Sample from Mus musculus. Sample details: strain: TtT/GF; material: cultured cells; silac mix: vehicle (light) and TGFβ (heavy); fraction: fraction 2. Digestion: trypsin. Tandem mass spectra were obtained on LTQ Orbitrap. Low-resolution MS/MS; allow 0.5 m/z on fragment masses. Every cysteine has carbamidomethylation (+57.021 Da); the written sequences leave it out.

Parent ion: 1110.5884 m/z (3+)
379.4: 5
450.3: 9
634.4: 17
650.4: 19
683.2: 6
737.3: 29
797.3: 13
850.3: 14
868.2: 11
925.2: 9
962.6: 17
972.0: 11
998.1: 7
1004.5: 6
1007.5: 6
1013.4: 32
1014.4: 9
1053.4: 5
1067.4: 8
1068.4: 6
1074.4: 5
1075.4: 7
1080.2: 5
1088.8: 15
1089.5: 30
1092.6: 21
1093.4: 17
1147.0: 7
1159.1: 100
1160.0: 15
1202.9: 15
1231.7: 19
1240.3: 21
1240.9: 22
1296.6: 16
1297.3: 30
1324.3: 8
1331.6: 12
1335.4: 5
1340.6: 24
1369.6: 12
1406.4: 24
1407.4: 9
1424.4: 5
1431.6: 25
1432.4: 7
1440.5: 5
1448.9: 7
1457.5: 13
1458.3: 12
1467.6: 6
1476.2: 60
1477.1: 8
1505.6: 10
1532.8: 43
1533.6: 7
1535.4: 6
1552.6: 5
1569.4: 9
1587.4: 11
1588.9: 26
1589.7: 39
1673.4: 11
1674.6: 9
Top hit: LGGGMPGLGQGPPTDAPAVDTAEQVYISSLALLK(+6.02)
Assignment confidence: high
Mass error: +3.4 ppm; Explained intensity: 66%; Backbone bonds with an ion: 16 of 33; From protein: 26S proteasome non-ATPase regulatory subunit 14 (Psmd14, O35593); Taxon: Mus musculus; Order not shown by the fragments: L1-M5, P6-L8, G9-Q10, P12-D15, P17-V19, D20-A22, E23-V25, S29-L30
Peak assignments: 450.3 -> y4; 650.4 -> y6; 683.2 -> b8; 737.3 -> y7; 850.3 -> y8 or b10-H2O; 868.2 -> b10; 925.2 -> b11; 962.6 -> y18 2+; 972.0 -> b22-H2O 2+; 998.1 -> y19 2+; 1004.5 -> b12-H2O; 1013.4 -> y9; 1014.4 -> y9 isotope; 1159.1 -> b25 2+; 1202.9 -> y23 2+; 1231.7 -> y24 2+ or b26-H2O 2+; 1240.9 -> b26 2+; 1297.3 -> b27 2+; 1324.3 -> y26 2+; 1331.6 -> b28-H2O 2+; 1335.4 -> b15; 1340.6 -> b28 2+; 1369.6 -> y12; 1406.4 -> b16; 1407.4 -> b16 isotope; 1431.6 -> b30-H2O 2+; 1457.5 -> y29 2+; 1476.2 -> b31 2+; 1532.8 -> b32 2+; 1589.7 -> b33 2+; 1673.4 -> b19; 1674.6 -> b19 isotope